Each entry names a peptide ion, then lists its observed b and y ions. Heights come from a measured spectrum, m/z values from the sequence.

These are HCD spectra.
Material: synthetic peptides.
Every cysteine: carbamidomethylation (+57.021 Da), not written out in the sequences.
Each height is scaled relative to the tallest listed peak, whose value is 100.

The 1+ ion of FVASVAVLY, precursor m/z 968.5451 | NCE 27
575.319 [100] b6
674.387 [56] b7
504.282 [24] b5
787.471 [20] b8
318.181 [17] b3
405.213 [16] b4
247.144 [8] b2
295.165 [7] y2
465.271 [3] y4
394.234 [2] y3
564.339 [2] y5
651.371 [2] y6
722.408 [1] y7
182.081 [1] y1

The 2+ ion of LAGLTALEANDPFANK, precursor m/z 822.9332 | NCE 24
1005.464 [100] y9
1290.632 [80] y12
576.314 [79] y5
1118.548 [75] y10
876.421 [64] y8
1189.585 [52] y11
691.341 [52] y6
242.150 [51] b3
527.319 [50] b6
261.156 [35] y2
147.113 [35] y1
355.234 [29] b4
456.282 [26] b5
185.128 [26] b2

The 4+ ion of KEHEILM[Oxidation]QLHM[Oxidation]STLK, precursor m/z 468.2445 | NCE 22
617.320 [100] y10^2
560.778 [54] y9^2
319.169 [30] b5^2
395.204 [22] b3
673.862 [19] y11^2
411.883 [17] y10^3
147.113 [15] y1
524.246 [14] b4
262.627 [14] b4^2
581.292 [13] y14^3
595.312 [13] y5
805.887 [12] b13^2
487.260 [11] y8^2
375.711 [11] b6^2
637.330 [11] b5
538.278 [10] y13^3
575.288 [9] b14^3
425.889 [9] b10^3
449.229 [8] b7^2
732.371 [7] y6
638.329 [7] b10^2
738.383 [7] y12^2
513.258 [4] b8^2
537.594 [4] b13^3
449.577 [4] y11^3
423.231 [2] y7^2
366.689 [2] y6^2
374.188 [2] y9^3

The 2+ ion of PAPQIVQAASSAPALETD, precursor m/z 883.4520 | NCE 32
645.309 [100] y6
606.361 [58] b6
169.097 [51] b2
507.293 [51] b5
235.092 [48] y2
734.420 [32] b7
876.494 [32] b9
394.208 [30] b4
805.457 [29] b8
1121.595 [24] b12
134.045 [23] y1
716.346 [16] y7
963.526 [15] b10
1289.685 [11] b14
1050.558 [9] b11
477.219 [8] y4
364.135 [6] y3

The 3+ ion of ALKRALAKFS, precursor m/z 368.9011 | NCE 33
253.118 [100] y2
540.362 [95] b5
460.787 [83] y8^2
653.446 [63] b6
106.050 [58] y1
313.223 [41] b3
724.483 [40] b7
469.325 [38] b4
426.793 [29] b8^2
185.128 [27] b2
517.329 [25] y9^2
381.213 [13] y3
500.327 [11] b9^2
396.740 [9] y7^2
852.578 [9] b8
235.166 [8] b4^2
327.227 [6] b6^2
362.745 [5] b7^2
270.684 [4] b5^2
792.473 [2] y7

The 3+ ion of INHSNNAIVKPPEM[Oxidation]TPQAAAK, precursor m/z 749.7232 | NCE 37
578.787 [100] y11^2
751.348 [93] b7
585.336 [80] y6
147.113 [66] y1
1156.567 [65] y11
218.150 [50] y2
864.432 [45] b8
1059.514 [35] y10
365.193 [34] b3
289.187 [31] y3
963.501 [21] b9
898.472 [18] y17^2
530.261 [17] y10^2
452.225 [17] b4
833.419 [16] y8
680.311 [15] b6
360.224 [14] y4
707.875 [10] b13^2

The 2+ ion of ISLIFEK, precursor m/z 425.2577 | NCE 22
736.424 [100] y6
649.392 [60] y5
201.123 [28] b2
536.308 [18] y4
423.224 [12] y3
314.207 [4] b3
325.200 [3] y5^2
276.155 [3] y2
147.113 [3] y1
427.292 [1] b4
368.716 [1] y6^2

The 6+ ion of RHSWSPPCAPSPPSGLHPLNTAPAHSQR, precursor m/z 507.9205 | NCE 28
695.358 [100] y6
654.311 [68] b5
593.980 [59] y17^3
348.183 [37] y6^2
264.138 [35] y4^2
561.629 [34] y16^3
504.727 [34] b8^2
841.940 [31] y16^2
376.185 [30] b6^2
540.246 [27] b9^2
596.315 [25] y11^2
527.268 [19] y4
567.279 [18] b4
598.306 [15] y5
766.395 [15] y7
390.210 [14] y3
327.659 [14] b5^2
1191.623 [12] y11
424.712 [11] b7^2
981.486 [11] y9
890.466 [11] y17^2
397.879 [10] y11^3
867.443 [10] y8
175.119 [9] y1
294.167 [9] b2
381.199 [9] b3
529.278 [8] y15^3
632.288 [7] b11^2
793.413 [7] y15^2
1079.484 [6] b9
383.701 [6] y7^2
664.845 [6] y12^2
434.225 [6] y8^2
622.990 [5] y18^3
933.982 [5] y18^2
588.772 [5] b10^2
284.143 [4] b4^2
547.789 [4] y10^2
749.897 [3] y14^2
336.820 [3] b8^3
481.260 [3] y13^3
500.267 [2] y14^3
751.363 [2] b6
299.656 [2] y5^2

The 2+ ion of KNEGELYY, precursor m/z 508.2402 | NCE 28
182.081 [100] y1
671.336 [78] b6
834.399 [65] b7
345.145 [28] y2
558.252 [15] b5
243.145 [2] b2
429.209 [2] b4
372.188 [2] b3
336.172 [1] b6^2

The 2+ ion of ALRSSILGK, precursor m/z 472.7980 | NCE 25
741.462 [100] b7
204.134 [87] y2
628.378 [53] b6
798.483 [53] b8
147.113 [32] y1
317.218 [27] y3
604.366 [6] y6
515.294 [5] b5
341.230 [4] b3
185.128 [3] b2
760.468 [2] y7
437.279 [2] y8^2
430.302 [1] y4
399.745 [1] b8^2
314.692 [1] b6^2
380.737 [1] y7^2
517.334 [1] y5
428.262 [1] b4
258.150 [1] b5^2

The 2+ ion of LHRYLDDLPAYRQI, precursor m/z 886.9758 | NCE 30
860.499 [100] y7
830.434 [82] y13^2
798.426 [69] b6
747.415 [51] y6
251.150 [42] b2
757.399 [30] b12^2
407.251 [25] b3
457.230 [9] b7^2
513.772 [9] b8^2